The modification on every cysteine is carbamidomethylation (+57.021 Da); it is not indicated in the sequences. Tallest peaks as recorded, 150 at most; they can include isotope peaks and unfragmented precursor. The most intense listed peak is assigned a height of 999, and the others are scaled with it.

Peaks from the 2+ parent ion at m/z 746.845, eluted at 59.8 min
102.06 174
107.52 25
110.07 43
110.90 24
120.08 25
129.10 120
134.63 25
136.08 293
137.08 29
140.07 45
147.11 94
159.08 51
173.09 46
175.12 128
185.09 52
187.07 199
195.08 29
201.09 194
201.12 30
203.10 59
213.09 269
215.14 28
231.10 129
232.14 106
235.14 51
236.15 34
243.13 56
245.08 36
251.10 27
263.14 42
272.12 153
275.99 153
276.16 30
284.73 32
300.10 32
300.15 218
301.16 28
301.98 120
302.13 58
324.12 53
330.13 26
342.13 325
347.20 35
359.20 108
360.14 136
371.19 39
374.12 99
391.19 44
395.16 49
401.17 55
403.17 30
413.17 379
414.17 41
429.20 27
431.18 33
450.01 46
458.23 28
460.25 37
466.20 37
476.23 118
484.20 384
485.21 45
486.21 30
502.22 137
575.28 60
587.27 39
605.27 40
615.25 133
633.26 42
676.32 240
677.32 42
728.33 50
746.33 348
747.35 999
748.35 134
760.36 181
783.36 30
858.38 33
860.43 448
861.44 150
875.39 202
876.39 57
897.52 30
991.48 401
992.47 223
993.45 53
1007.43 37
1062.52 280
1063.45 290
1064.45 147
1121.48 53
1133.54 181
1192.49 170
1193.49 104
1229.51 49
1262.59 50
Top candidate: ETEAAMIAAEEAEK
P(correct): 99%
PTMs: none
Chemical formula: C61H101N15O26S
Share of listed intensity explained: 48%
Cleavages seen: 11 of 13
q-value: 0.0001
Annotation:
m/z 102.06: a1
m/z 129.10: y1-H2O
m/z 147.11: y1
m/z 173.09: int. EA-CO
m/z 201.09: int. EA
m/z 203.10: a2
m/z 213.09: b2-H2O
m/z 231.10: b2
m/z 272.12: int. EAA
m/z 276.16: y2
m/z 302.13: int. TEA
m/z 330.13: int. AEE
m/z 342.13: b3-H2O
m/z 347.20: y3
m/z 360.14: b3
m/z 401.17: int. AAEE
m/z 403.17: int. EAAM
m/z 413.17: b4-H2O
m/z 414.17: b4-H2O M+1
m/z 431.18: b4
m/z 458.23: y4-H2O
m/z 476.23: y4
m/z 484.20: b5-H2O
m/z 485.21: b5-H2O M+1
m/z 486.21: b5-H2O M+2
m/z 502.22: b5
m/z 587.27: y5-H2O
m/z 605.27: y5
m/z 615.25: b6-H2O
m/z 633.26: b6
m/z 676.32: y6
m/z 677.32: y6 M+1
m/z 728.33: b7-H2O
m/z 860.43: y8
m/z 861.44: y8 M+1
m/z 991.48: y9
m/z 1062.52: y10
m/z 1133.54: y11
m/z 1262.59: y12

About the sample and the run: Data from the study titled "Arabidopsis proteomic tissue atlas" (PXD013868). Material from Arabidopsis thaliana was analysed. Tissues homogenized, trypsin digested; full proteome fractionated by hydrophilic strong anion exchange (24 fractions), phosphopeptides IMAC-enriched and basic RP fractionated; native SEC (Superose 6, 80 fractions); DDA on Q Exactive HF. The sample: strain: Columbia-0; genotype: wild type. Proteins were digested with trypsin. Mass spectrometer: Q Exactive HF. Fragmentation method: HCD.